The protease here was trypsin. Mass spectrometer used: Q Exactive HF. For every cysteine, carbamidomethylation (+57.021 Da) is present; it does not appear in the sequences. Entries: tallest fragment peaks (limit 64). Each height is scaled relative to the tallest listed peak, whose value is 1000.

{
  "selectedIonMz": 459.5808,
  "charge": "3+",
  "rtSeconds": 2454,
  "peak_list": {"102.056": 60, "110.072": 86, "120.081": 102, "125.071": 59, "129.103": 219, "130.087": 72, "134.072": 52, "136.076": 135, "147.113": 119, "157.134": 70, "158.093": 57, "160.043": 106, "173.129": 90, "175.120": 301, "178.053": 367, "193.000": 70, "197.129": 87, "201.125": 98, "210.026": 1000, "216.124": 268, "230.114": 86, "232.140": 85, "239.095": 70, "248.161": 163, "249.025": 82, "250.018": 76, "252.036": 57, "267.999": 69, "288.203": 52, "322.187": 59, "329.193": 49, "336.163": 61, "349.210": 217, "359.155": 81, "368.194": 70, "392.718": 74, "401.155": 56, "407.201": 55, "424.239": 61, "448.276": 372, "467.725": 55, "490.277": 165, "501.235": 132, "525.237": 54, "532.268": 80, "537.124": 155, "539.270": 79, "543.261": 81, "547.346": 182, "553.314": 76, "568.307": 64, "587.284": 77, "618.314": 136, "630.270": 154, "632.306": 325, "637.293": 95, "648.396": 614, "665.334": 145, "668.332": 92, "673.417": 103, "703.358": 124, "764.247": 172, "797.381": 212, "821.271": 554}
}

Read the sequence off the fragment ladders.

Neutral precursor mass: 1375.721 Da, from m/z 459.5808 at charge 3+.

y series, C-terminal end first, starting from the mass of water plus a proton (19.018):
y1 147.113: +128.095 = K
y2 248.161: +101.048 = T
y3 349.210: +101.049 = T
y4 448.276: +99.066 = V
y5 547.346: +99.070 = V
y6 648.396: +101.050 = T
MH+ exceeds the last y ion by 728.33, corresponding to unidentified residues

b series from the N-terminal end, starting value H+ (1.007):
b2 230.114: +229.107 = possibly Q + T (order not shown)
b3 359.155: +129.041 = E
b5 501.235: +142.080 = perhaps A + A
b6 630.270: +129.035 = E

Across the two ladders, b 630.270 to the complement of y 648.396: 99.07 = V

Sequence with mass gaps: {229.107}E{142.080}EVTVVTTK.

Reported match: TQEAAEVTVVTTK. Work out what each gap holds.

TQ weighs 229.106, for the gap of 229.107.
AA weighs 142.074, for the gap of 142.080.
The whole peptide comes to 1375.719 Da, against 1375.721 measured.

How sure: very high, 99%
Ion assignments: 147.11 y1, 248.16 y2, 349.21 y3, 448.28 y4, 547.35 y5, 648.40 y6, 230.11 b2, 359.16 b3, 501.24 b5, 630.27 b6, 129.10 y1-H2O, 130.09 y1-NH3, 216.12 y4-NH3^2, 102.06 immonium E